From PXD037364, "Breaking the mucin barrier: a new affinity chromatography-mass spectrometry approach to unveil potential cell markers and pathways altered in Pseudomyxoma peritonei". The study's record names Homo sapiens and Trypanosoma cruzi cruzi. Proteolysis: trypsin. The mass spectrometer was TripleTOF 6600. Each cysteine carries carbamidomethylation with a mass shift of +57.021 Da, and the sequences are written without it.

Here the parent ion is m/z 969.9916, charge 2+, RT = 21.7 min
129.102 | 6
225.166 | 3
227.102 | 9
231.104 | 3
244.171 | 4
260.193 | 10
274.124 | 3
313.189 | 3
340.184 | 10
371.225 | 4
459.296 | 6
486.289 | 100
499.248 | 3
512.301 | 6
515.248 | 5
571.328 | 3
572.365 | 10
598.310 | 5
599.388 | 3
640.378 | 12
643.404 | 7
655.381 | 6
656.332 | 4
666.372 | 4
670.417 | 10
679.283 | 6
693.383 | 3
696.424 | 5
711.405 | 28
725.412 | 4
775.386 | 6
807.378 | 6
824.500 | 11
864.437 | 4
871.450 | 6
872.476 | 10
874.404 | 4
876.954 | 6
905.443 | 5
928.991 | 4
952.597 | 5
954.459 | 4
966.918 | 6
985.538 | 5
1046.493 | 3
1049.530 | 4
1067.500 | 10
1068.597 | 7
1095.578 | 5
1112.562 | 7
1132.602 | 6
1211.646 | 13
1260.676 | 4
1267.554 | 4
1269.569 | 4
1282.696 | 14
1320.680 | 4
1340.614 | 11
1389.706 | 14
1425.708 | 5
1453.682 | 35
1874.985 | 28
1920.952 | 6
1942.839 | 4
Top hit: VSSFEEKM(ox)ISDAIPELK 99%
PTMs: oxidation on M8
Monoisotopic mass: 1937.9656 Da
Matched intensity: 48%
Bond coverage: 10 of 16
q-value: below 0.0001
Source protein: Malate dehydrogenase, mitochondrial (MDH2, P40926)
Taxon: Homo sapiens
Annotation:
129.102 | 6 "y1-H2O"
225.166 | 3 "?"
227.102 | 9 "int(PE)"
231.104 | 3 "?"
244.171 | 4 "?"
260.193 | 10 "y2"
274.124 | 3 "?"
313.189 | 3 "?"
340.184 | 10 "int(IPE)"
371.225 | 4 "y3-H2O"
459.296 | 6 "?"
486.289 | 100 "y4"
499.248 | 3 "?"
512.301 | 6 "?"
515.248 | 5 "?"
571.328 | 3 "?"
572.365 | 10 "?"
598.310 | 5 "?"
599.388 | 3 "?"
640.378 | 12 "?"
643.404 | 7 "?"
655.381 | 6 "?"
656.332 | 4 "?"
666.372 | 4 "?"
670.417 | 10 "y6"
679.283 | 6 "b6"
693.383 | 3 "?"
696.424 | 5 "?"
711.405 | 28 "?"
725.412 | 4 "?"
775.386 | 6 "?"
807.378 | 6 "b7"
824.500 | 11 "?"
864.437 | 4 "?"
871.450 | 6 "?"
872.476 | 10 "y8"
874.404 | 4 "?"
876.954 | 6 "y15++"
905.443 | 5 "?"
928.991 | 4 "?"
952.597 | 5 "?"
954.459 | 4 "?"
966.918 | 6 "?"
985.538 | 5 "y9"
1046.493 | 3 "?"
1049.530 | 4 "?"
1067.500 | 10 "b9"
1068.597 | 7 "?"
1095.578 | 5 "?"
1112.562 | 7 "?"
1132.602 | 6 "y10"
1211.646 | 13 "?"
1260.676 | 4 "y11"
1267.554 | 4 "?"
1269.569 | 4 "b11"
1282.696 | 14 "?"
1320.680 | 4 "?"
1340.614 | 11 "b12"
1389.706 | 14 "y12"
1425.708 | 5 "?"
1453.682 | 35 "b13"
1874.985 | 28 "?"
1920.952 | 6 "?"
1942.839 | 4 "?"